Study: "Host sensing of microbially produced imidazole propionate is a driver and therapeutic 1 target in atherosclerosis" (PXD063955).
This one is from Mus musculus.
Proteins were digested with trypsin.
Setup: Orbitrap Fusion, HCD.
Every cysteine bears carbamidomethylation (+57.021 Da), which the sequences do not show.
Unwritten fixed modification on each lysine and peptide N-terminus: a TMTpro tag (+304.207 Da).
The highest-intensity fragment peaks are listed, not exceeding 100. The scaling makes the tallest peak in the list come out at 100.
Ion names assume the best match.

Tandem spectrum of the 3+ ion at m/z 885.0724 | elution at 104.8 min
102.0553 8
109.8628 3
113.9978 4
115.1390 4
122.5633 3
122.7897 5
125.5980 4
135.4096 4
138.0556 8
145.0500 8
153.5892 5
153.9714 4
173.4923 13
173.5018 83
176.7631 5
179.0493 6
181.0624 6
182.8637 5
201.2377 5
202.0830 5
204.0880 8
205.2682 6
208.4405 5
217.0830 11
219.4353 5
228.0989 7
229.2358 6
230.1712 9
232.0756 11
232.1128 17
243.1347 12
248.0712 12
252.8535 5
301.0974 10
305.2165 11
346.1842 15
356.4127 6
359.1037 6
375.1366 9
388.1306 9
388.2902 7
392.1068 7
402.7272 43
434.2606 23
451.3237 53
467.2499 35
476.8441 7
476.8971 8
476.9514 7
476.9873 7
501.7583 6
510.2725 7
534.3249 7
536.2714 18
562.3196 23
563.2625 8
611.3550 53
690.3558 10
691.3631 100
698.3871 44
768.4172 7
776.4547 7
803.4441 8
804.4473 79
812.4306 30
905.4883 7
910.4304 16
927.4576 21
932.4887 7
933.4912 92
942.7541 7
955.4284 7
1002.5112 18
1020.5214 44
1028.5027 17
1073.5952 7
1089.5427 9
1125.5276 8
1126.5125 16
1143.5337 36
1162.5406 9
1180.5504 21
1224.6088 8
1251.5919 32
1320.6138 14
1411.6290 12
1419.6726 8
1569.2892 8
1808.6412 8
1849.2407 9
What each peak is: y1 +K 451.3237, y2 +C 611.3550, y3 +S 698.3871, y4 +N 812.4306, y5 +D 927.4576, y6 +T 1028.5027, y7 +D 1143.5337, b1 +E 434.2606, b2 +Q 562.3196, b3 +E 691.3631, b4 +L 804.4473, b5 +E 933.4912, b6 +S 1020.5214, b7 +C 1180.5504, b8 +A 1251.5919, b9 +C 1411.6290, y5-NH3 910.4304, y7-H2O 1125.5276, y7-NH3 1126.5125, y7-H2O^2 563.2625, b6-H2O 1002.5112, b7-H2O 1162.5406, a2 534.3249, a4 776.4547, int. NS 202.0830, int. ES 217.0830, int. CA 232.0756, int. EL 243.1347, int. SC 248.0712, int. CVD 375.1366, int. CAC 392.1068, Imm-E 102.0553, whole tag 305.2165
Likeliest peptide: EQELESCACVDTDNSCK
How sure: almost certain, 99%
Chemical formula: C93[13C]14H175N25[15N]4O42S3 | Error: -0.3 ppm | Explained intensity: 60% | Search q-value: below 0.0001 | Stretches of unproven order: none